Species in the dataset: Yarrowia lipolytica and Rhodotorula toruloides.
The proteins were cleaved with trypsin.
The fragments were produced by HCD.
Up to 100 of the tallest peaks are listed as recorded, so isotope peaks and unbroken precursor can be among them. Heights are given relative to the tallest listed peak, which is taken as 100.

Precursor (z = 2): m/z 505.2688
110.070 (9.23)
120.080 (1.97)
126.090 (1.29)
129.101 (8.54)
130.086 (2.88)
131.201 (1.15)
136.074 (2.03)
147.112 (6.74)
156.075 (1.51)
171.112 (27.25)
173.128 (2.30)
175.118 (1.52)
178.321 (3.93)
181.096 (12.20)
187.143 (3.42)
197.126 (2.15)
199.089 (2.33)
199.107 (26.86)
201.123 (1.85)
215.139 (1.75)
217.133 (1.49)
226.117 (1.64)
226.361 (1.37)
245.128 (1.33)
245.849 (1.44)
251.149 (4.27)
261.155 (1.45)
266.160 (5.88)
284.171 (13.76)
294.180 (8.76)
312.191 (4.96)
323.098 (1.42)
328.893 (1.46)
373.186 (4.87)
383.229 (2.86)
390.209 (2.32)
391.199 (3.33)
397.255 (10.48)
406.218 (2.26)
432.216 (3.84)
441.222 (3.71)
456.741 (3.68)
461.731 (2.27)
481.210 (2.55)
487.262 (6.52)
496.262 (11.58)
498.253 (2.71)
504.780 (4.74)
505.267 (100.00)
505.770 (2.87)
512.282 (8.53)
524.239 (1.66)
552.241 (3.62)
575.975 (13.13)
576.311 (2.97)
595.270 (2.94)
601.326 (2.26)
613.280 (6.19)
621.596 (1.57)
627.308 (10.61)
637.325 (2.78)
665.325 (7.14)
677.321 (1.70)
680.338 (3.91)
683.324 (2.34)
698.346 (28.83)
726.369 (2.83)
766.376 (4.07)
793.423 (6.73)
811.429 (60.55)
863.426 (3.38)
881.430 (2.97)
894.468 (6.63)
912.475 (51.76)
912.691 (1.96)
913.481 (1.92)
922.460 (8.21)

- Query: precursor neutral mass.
  The value is 1008.523 Da, the product of (m/z − 1.00728) and 2.

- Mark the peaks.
  y(1)+ = 147.112 | y(2)+ = 284.171 | y(3)+ = 397.255 | y(4)+ = 512.282 | y(5)+ = 627.308 | y(6)+ = 698.346 | y(7)+ = 811.429 | y(7)++ = 406.218 | y(8)+ = 912.475 | y(8)++ = 456.741 | b(2)+ = 199.107 | b(3)+ = 312.191 | b(4)+ = 383.229 | b(5)+ = 498.253 | b(6)+ = 613.280 | b(7)+ = 726.369 | b(8)+ = 863.426 | b(8)++ = 432.216 | y(1)-H2O+ = 129.101 | y(1)-NH3+ = 130.086 | y(2)-H2O+ = 266.160 | y(6)-H2O+ = 680.338 | y(7)-H2O+ = 793.423 | y(8)-H2O+ = 894.468 | b(2)-H2O+ = 181.096 | b(3)-H2O+ = 294.180 | b(6)-H2O+ = 595.270 | a(2)+ = 171.112 | prec-H2O++ = 496.262 | prec++ = 505.267 | internal TL-CO = 187.143 | internal TL-H2O = 197.126 | internal TL = 215.139 | internal LH = 251.149 | imm. H = 110.070 | prec++ iso1 = 505.770 | y(8)+ iso1 = 913.481

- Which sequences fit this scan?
  * PTLADDLHK, probability 0.99

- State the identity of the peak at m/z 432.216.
  It is b(8)++ at m/z 432.216: the first 8 residues (PTLADDLH), charge 2+.

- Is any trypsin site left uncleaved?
  None were missed.

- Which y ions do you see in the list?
  y1, y2, y3, y4, y5, y6, y7 and y8.